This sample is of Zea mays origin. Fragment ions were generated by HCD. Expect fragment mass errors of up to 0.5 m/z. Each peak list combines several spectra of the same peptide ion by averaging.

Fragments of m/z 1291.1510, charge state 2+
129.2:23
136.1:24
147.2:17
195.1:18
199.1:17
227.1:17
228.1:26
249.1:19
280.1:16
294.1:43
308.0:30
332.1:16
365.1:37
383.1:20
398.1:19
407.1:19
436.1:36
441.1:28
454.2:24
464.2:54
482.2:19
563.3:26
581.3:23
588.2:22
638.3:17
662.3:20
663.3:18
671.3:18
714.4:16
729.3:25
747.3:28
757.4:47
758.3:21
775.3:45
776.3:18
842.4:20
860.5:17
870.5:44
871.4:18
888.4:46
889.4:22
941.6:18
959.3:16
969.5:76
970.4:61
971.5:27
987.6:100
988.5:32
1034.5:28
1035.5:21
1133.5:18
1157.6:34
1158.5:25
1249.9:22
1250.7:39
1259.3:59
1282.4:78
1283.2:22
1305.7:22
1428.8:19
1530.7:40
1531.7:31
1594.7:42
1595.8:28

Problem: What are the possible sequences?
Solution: EPVGVVGHIVPWNYPTTM[Oxidation]FFFK
ID confidence: 0.99
Runners-up: n/a

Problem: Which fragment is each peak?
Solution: {"136.1": "immonium Y", "147.2": "y1", "199.1": "a2", "227.1": "b2", "294.1": "y2", "308.0": "b3-H2O", "365.1": "b4-H2O", "383.1": "b4", "441.1": "y3", "454.2": "a5", "464.2": "b5-H2O", "482.2": "b5", "563.3": "b6-H2O", "581.3": "b6", "588.2": "y4", "638.3": "b7", "747.3": "a8", "757.4": "b8-H2O", "758.3": "b8-H2O isotope", "775.3": "b8", "776.3": "b8 isotope", "860.5": "a9", "870.5": "b9-H2O", "871.4": "b9-H2O isotope", "888.4": "b9", "889.4": "b9 isotope", "969.5": "b10-H2O", "987.6": "b10", "988.5": "b10 isotope", "1034.5": "y8", "1035.5": "y8 isotope", "1282.4": "precursor-H2O++", "1530.7": "b14-NH3", "1531.7": "b14-NH3 isotope", "1594.7": "y12", "1595.8": "y12 isotope"}

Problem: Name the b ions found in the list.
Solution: b2, b4, b5, b6, b7, b8, b9 and b10.

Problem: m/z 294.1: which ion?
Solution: m/z 294.1 is identified as y2, representing the last 2 residues (FK), charge 1+.